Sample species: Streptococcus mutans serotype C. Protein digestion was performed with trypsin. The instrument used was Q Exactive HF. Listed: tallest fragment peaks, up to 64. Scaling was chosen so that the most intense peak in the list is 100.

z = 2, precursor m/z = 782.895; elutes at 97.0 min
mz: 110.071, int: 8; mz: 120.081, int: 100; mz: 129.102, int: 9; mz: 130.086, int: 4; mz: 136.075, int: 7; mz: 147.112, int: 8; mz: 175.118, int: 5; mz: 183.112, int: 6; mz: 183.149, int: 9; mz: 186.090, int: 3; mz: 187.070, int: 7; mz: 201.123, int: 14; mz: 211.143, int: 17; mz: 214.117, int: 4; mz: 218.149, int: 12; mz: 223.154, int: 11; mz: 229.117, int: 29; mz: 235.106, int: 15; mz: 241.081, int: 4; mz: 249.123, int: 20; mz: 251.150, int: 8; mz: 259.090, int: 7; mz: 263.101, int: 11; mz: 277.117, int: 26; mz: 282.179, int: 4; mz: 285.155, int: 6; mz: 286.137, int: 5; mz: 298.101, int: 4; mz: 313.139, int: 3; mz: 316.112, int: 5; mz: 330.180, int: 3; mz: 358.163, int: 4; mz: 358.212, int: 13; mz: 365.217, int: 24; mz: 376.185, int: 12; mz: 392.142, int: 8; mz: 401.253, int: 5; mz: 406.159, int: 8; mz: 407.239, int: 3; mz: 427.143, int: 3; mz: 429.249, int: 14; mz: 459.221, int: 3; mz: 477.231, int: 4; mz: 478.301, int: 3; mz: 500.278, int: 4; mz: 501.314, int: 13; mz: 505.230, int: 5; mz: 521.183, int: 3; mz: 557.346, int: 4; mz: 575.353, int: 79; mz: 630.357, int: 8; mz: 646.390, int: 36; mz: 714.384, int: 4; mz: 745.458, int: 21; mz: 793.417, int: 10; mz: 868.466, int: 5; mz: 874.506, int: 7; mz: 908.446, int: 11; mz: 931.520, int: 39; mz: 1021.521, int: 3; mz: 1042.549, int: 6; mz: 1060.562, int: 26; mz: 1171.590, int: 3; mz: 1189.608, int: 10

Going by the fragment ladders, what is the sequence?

Precursor: m/z 782.895; charge: 2+; neutral mass: 1563.775 Da.

y ions: C-terminus first, starting mass water plus a proton (19.018):
y1 147.112: +128.094 = K
y2 218.149: +71.037 = A
y3 365.217: +147.068 = F
y4 478.301: +113.084 = L/I
y5 575.353: +97.052 = P
y6 646.390: +71.037 = A
y7 745.458: +99.068 = V
y8 874.506: +129.048 = E
y9 931.520: +57.014 = G
y10 1060.562: +129.042 = E
y11 1189.608: +129.046 = E
From the final y ion to the full peptide (MH+): 375.17 = a gap (residues unknown)

b ladder (N-terminus first), start = proton (1.007):
b2 229.117: +228.110 = a gap, perhaps D + L/I, or E + V, or M + P
b3 376.185: +147.068 = F
b4 505.230: +129.045 = E

From these steps alone: <228.110>FEEGEVAPLFAK. Each L may be isoleucine.

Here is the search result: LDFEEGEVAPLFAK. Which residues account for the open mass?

228.110 = LD (calculated 228.111)
Its calculated mass is 1563.782 Da, and the precursor gives 1563.775.

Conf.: 99%
Peak identities: [(147.112, "y1"), (218.149, "y2"), (365.217, "y3"), (478.301, "y4"), (575.353, "y5"), (646.390, "y6"), (745.458, "y7"), (874.506, "y8"), (931.520, "y9"), (1060.562, "y10"), (1189.608, "y11"), (229.117, "b2"), (376.185, "b3"), (505.230, "b4"), (129.102, "y1-H2O"), (130.086, "y1-NH3"), (1042.549, "y10-H2O"), (1171.590, "y11-H2O"), (201.123, "a2"), (477.231, "a4"), (183.149, "internal PL-CO"), (187.070, "internal EG"), (211.143, "internal PL"), (235.106, "internal DF-CO"), (241.081, "internal EE-H2O"), (249.123, "internal FE-CO"), (259.090, "internal EE"), (263.101, "internal DF"), (277.117, "internal FE"), (282.179, "internal APL"), (286.137, "internal GEV"), (298.101, "internal EEG-H2O"), (316.112, "internal EEG"), (358.212, "internal PLF"), (392.142, "internal DFE"), (406.159, "internal FEE"), (429.249, "internal APLF"), (521.183, "internal DFEE"), (120.081, "immonium F")]